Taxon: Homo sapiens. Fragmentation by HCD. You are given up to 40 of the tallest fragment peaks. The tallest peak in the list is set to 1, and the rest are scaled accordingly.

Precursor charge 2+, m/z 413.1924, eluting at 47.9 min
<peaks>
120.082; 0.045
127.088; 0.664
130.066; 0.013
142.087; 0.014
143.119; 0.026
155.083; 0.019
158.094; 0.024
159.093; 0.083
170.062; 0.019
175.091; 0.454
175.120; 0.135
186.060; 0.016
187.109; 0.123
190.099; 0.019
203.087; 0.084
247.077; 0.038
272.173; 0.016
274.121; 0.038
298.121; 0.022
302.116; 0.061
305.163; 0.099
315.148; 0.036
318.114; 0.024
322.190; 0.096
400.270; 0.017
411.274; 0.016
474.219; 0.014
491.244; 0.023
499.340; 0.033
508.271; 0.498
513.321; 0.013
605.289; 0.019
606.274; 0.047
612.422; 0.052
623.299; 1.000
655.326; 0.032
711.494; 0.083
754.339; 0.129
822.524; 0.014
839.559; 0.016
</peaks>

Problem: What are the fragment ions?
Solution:
m/z 120.082: imm(F)
m/z 158.094: y1-NH3
m/z 159.093: imm(W)
m/z 175.091: a2
m/z 175.120: y1
m/z 203.087: b2
m/z 247.077: int. MD
m/z 274.121: int. DW-CO
m/z 302.116: int. DW
m/z 305.163: y2-NH3
m/z 318.114: b3
m/z 322.190: y2
m/z 491.244: y3-NH3
m/z 508.271: y3
m/z 605.289: y4-H2O
m/z 606.274: y4-NH3
m/z 623.299: y4
m/z 754.339: y5

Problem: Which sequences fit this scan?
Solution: AMDWFR, probability 99%

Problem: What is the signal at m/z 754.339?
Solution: The annotation at m/z 754.339 is y5, which stands for the last 5 residues (MDWFR), charge 1+.

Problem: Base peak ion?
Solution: The ion y4 accounts for m/z 623.299: the last 4 residues (DWFR), charge 1+.

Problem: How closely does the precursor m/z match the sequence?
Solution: Using the theoretical m/z of 413.1892, one obtains an error of +7.6 ppm.

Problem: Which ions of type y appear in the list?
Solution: y1, y2, y3, y4 and y5.